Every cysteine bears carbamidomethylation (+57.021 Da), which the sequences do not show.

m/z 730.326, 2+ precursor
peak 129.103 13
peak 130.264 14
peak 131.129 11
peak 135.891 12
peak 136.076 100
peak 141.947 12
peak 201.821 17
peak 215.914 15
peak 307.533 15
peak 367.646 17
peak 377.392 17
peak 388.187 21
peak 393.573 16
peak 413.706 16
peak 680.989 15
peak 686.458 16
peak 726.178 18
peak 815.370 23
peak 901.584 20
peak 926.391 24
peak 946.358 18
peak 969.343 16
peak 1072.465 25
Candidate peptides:
* (-17.03)-QLYEQDNHNSTK, probability 0.60
* another sequence or form, probability 0.40
Neutral mass: 1458.637 Da
Interpreted peaks:
peak 129.103 13 [y1-H2O]
peak 130.264 14 [unknown]
peak 131.129 11 [unknown]
peak 135.891 12 [unknown]
peak 136.076 100 [imm Y]
peak 141.947 12 [unknown]
peak 201.821 17 [unknown]
peak 215.914 15 [unknown]
peak 307.533 15 [unknown]
peak 367.646 17 [unknown]
peak 377.392 17 [unknown]
peak 388.187 21 [b3]
peak 393.573 16 [unknown]
peak 413.706 16 [unknown]
peak 680.989 15 [unknown]
peak 686.458 16 [unknown]
peak 726.178 18 [unknown]
peak 815.370 23 [y7]
peak 901.584 20 [unknown]
peak 926.391 24 [y8-NH3]
peak 946.358 18 [unknown]
peak 969.343 16 [unknown]
peak 1072.465 25 [y9]

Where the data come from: Organism of origin: Plasmodium berghei ANKA. The sample: strain: ANKA. The protein sample was treated with trypsin for digestion. Note that the instrument was Orbitrap Fusion Lumos.